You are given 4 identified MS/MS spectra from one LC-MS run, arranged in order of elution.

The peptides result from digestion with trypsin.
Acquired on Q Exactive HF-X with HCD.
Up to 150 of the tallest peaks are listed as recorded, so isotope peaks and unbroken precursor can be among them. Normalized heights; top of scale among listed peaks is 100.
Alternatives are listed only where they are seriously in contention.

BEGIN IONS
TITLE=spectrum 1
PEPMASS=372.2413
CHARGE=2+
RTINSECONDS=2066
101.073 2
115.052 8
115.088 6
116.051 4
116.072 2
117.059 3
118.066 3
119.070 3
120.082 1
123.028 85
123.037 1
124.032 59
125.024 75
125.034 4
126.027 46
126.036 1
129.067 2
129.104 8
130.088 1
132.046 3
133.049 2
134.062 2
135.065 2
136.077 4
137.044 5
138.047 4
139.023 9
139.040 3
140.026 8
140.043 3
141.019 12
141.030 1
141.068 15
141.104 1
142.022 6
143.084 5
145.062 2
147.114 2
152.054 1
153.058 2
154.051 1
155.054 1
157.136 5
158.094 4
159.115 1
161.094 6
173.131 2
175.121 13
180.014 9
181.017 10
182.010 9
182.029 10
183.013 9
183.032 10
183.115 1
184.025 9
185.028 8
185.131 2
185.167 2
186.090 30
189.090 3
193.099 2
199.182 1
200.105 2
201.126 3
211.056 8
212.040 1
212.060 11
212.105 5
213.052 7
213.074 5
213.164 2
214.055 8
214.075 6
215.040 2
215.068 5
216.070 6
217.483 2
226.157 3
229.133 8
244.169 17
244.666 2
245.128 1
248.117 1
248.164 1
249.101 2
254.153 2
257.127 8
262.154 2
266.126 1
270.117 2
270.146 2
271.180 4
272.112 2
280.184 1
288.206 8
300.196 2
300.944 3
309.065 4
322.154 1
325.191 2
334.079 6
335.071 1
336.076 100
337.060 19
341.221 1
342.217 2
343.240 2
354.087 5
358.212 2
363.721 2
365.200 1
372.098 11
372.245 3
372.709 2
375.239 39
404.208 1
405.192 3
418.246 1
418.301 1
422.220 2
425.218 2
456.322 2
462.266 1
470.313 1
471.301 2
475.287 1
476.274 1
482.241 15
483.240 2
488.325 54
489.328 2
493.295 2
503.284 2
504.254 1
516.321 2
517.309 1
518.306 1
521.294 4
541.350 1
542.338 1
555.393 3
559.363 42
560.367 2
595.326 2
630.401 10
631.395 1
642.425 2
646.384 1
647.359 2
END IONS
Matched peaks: y2 = 244.169, y1-H2O = 129.104, a2 = 161.094, b2 = 189.090, y5 = 555.393, y2-H2O = 226.157, y4 = 456.322, y1 = 147.114, y6 = 642.425, y3 = 343.240, b3-H2O = 270.146, y1-NH3 = 130.088
Candidate: TSVLVPK (90%)
Molecular formula: C34H62N8O10; Backbone bonds with an ion: 6 of 6; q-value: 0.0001; Observed mass: 742.468 Da
Likely also present: GGAALSIR, 2+, precursor 372.73. Ions: b2 = 115.052, y1 = 175.121, b3 = 186.090, b4 = 257.127, y2 = 288.206, y3 = 375.239, y4 = 488.325, y5 = 559.363, y6 = 630.401

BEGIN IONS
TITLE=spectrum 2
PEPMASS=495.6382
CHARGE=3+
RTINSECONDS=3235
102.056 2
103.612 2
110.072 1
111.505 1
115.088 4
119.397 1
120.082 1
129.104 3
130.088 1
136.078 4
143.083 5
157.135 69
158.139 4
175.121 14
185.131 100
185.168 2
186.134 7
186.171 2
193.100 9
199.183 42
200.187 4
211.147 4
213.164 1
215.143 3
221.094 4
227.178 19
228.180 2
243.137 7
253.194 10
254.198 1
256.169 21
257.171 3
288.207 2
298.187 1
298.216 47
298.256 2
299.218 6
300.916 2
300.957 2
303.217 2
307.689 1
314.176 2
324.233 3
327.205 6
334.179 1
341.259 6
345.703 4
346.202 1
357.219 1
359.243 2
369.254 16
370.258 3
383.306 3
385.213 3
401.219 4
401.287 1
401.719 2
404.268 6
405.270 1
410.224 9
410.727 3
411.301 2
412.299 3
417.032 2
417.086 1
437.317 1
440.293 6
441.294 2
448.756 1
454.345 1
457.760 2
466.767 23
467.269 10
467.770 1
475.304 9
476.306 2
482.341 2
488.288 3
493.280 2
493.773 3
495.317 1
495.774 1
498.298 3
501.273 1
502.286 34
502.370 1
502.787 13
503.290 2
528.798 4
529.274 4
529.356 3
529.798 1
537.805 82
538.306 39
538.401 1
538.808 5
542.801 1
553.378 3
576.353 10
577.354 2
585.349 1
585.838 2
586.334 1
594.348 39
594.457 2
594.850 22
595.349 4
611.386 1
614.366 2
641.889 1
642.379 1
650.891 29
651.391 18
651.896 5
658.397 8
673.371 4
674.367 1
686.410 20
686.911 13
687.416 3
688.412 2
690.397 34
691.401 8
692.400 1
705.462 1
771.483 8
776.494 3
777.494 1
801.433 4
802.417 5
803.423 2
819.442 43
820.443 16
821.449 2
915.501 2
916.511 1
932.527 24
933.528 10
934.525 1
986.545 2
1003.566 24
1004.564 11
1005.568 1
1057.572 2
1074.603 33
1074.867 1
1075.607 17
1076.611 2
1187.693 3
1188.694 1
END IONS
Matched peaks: b2 = 185.131, y10++ = 537.805, a2 = 157.135, b3 = 298.216, y7 = 819.442, internal LI-CO = 199.183, y11++ = 594.348, y10++ iso1 = 538.306, y9++ = 502.286, y6 = 690.397, y10 = 1074.603, y12++ = 650.891, y8 = 932.527, y9 = 1003.566, y8++ = 466.767, y11++ iso1 = 594.850, internal IAA = 256.169, y13++ = 686.410, internal LI = 227.178, y12++ iso1 = 651.391, y10 iso1 = 1075.607, internal ALIA = 369.254, y7 iso1 = 820.443, y1 = 175.121, y9++ iso1 = 502.787, y13++ iso1 = 686.911, y9 iso1 = 1004.564, y5 = 576.353, y8++ iso1 = 467.269, y8 iso1 = 933.528, y4 = 475.304, y7++ = 410.224, y6 iso1 = 691.401, internal LE = 243.137, b2 iso1 = 186.134, b3 iso1 = 299.218, y3 = 404.268, y7-NH3 = 802.417, internal AA = 143.083, y12++ iso2 = 651.896, y10++ iso2 = 538.808, a2 iso1 = 158.139, internal LI-CO iso1 = 200.187, y6++ = 345.703, y6-NH3 = 673.371, y10-H2O++ = 528.798, internal AA-CO = 115.088, y7-H2O = 801.433, y7-H2O++ = 401.219, y11++ iso2 = 595.349, y9-NH3++ = 493.773, internal AALE = 385.213, internal LE-CO = 215.143, a4 = 383.306, y11 = 1187.693, y7++ iso1 = 410.727, internal IAA iso1 = 257.171, y13++ iso2 = 687.416, internal ALIA iso1 = 370.258, b6 = 553.378, y11-NH3++ = 585.838, y5 iso1 = 577.354, y9-H2O++ = 493.280, y10 iso2 = 1076.611, y2 = 303.217, internal LI iso1 = 228.180, y9-NH3 = 986.545, y10-NH3 = 1057.572, y9++ iso2 = 503.290, y7 iso2 = 821.449, b5 = 482.341, b4 = 411.301, y7-H2O++ iso1 = 401.719, y7-NH3 iso1 = 803.423, immonium E = 102.056, y8-NH3 = 915.501, internal ALE = 314.176, y8-H2O++ = 457.760, y4 iso1 = 476.306, y11 iso1 = 1188.694, y12-NH3++ = 642.379, y8 iso2 = 934.525, y3 iso1 = 405.270, y8-NH3 iso1 = 916.511, a5 = 454.345, y9 iso2 = 1005.568, y12-H2O++ = 641.889, y6 iso2 = 692.400, y6++ iso1 = 346.202, y8++ iso2 = 467.770
Candidate: IALIAALENTATKR (99%)
Molecular formula: C65H117N19O20; Backbone bonds with an ion: 13 of 13; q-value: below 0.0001; Observed mass: 1483.893 Da

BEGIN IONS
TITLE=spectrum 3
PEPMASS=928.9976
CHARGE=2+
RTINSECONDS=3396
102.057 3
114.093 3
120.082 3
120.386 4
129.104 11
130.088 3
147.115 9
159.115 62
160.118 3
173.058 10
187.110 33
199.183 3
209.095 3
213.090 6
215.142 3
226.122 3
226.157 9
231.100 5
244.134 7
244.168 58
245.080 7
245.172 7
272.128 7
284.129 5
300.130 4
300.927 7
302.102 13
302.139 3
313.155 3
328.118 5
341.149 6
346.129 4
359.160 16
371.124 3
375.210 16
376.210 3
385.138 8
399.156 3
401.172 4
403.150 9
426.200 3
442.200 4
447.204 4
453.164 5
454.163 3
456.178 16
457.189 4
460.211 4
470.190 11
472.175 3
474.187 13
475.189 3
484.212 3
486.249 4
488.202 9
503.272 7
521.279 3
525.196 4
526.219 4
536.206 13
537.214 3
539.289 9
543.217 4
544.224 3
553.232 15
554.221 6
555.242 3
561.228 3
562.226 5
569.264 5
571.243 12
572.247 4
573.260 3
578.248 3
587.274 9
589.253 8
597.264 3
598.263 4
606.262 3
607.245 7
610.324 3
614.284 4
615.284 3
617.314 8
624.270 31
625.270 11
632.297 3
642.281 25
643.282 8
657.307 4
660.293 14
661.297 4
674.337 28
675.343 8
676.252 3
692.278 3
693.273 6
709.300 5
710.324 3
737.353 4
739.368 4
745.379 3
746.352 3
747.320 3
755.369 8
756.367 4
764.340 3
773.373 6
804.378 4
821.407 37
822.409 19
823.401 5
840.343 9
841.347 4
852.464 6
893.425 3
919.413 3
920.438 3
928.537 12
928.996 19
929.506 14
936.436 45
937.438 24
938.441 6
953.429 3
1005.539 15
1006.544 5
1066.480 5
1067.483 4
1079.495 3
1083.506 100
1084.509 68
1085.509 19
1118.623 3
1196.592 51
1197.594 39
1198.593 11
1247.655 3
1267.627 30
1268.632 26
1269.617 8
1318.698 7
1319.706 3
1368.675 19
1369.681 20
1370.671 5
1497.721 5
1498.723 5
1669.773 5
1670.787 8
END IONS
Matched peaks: precursor++ = 928.996, y9 = 1005.539, precursor++ iso1 = 929.506, y1-H2O = 129.104, y1 = 147.115, b5 = 539.289, b12-NH3++ = 617.314, y12 = 1318.698, y9++ = 503.272, b8 = 852.464, y9 iso1 = 1006.544, b7 = 739.368, immonium F = 120.082, b5-H2O = 521.279, y10 = 1118.623, b4 = 426.200, immonium E = 102.057, y11 = 1247.655, y1-NH3 = 130.088, y12 iso1 = 1319.706, b6 = 610.324
Candidate: (-17.03)-QADKIAEIPTAEFAEIK (90%)
Molecular formula: C84H133N19O28; Backbone bonds with an ion: 6 of 16; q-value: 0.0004; Observed mass: 1855.981 Da

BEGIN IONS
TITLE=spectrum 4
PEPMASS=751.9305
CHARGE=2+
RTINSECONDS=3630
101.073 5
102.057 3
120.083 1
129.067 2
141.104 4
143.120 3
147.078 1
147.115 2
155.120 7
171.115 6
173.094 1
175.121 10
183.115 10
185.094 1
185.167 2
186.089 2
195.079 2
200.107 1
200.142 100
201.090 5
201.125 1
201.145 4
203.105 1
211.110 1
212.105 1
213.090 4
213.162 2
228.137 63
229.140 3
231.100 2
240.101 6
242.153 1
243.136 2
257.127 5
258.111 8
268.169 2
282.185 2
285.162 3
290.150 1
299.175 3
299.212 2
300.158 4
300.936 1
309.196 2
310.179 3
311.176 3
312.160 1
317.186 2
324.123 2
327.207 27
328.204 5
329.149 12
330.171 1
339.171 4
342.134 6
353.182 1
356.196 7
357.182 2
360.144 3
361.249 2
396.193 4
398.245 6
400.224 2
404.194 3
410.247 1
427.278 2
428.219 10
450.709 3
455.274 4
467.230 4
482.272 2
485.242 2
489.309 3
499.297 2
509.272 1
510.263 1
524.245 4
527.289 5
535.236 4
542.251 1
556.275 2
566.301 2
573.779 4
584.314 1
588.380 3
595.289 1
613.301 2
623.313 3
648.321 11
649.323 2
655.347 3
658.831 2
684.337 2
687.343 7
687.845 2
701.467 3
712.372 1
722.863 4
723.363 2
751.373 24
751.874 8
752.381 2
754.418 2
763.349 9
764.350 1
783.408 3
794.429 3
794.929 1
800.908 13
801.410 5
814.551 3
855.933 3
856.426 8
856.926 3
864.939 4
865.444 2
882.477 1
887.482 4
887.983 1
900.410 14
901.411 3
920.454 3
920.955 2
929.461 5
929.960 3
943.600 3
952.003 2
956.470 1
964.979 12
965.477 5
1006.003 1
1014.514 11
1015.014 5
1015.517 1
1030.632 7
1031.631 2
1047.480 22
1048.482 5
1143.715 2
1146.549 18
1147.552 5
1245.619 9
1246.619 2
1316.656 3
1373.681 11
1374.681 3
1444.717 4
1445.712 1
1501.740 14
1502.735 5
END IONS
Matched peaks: y9 = 1030.632, b3-H2O = 342.134, immonium Q = 101.073, b2-H2O = 213.090, b3 = 360.144, y5 = 588.380, y6 = 701.467, a1 = 102.057, y7 = 814.551, y8 = 943.600, y4 = 489.309, y3 = 361.249, b2 = 231.100, y9 iso1 = 1031.631, y10 = 1143.715, y1 = 147.115, a2 = 203.105, b5-H2O = 542.251
Candidate: ETELSELLVQTIK (90%)
Molecular formula: C66H115N15O24; Backbone bonds with an ion: 10 of 12; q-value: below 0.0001; Observed mass: 1501.846 Da